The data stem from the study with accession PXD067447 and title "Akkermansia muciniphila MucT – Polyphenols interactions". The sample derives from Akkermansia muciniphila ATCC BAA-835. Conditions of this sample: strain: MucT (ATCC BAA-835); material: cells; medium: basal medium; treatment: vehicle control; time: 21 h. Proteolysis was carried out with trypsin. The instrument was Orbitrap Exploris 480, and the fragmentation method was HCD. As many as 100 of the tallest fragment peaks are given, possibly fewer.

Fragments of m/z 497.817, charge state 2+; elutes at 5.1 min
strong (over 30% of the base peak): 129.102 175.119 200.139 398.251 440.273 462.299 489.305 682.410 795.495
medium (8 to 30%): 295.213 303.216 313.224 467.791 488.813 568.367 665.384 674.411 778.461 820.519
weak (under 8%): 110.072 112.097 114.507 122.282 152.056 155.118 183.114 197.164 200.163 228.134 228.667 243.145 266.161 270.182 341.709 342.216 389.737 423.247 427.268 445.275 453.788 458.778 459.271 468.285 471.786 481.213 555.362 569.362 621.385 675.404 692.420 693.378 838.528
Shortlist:
* AKINKHKR	high, 99%
Modifications: none
Theoretical neutral mass: 993.6196 Da
Matched intensity: 79%
Cleavages seen: 7 of 7
From protein: AURKAIP1/COX24 domain-containing protein (Amuc_1108, B2UR49)
Order not fixed by the main ion series: none
Fragment matches: 110.07: imm(H), 175.12: y1, 183.11: b2-NH3, 200.14: b2, 228.13: int. IN, 243.15: int. NK, 266.16: int. KH, 295.21: b3-H2O, 303.22: y2, 313.22: b3, 341.71: y5^2+, 389.74: y6-NH3^2+, 398.25: y6^2+, 423.25: y3-NH3, 427.27: b4, 440.27: y3, 453.79: y7-NH3^2+, 462.30: y7^2+, 488.81: precursor-H2O^2+, 489.31: precursor-NH3^2+, 555.36: b5, 568.37: y4, 665.38: y5-NH3, 674.41: b6-H2O, 682.41: y5, 692.42: b6, 778.46: y6-NH3, 795.50: y6, 820.52: b7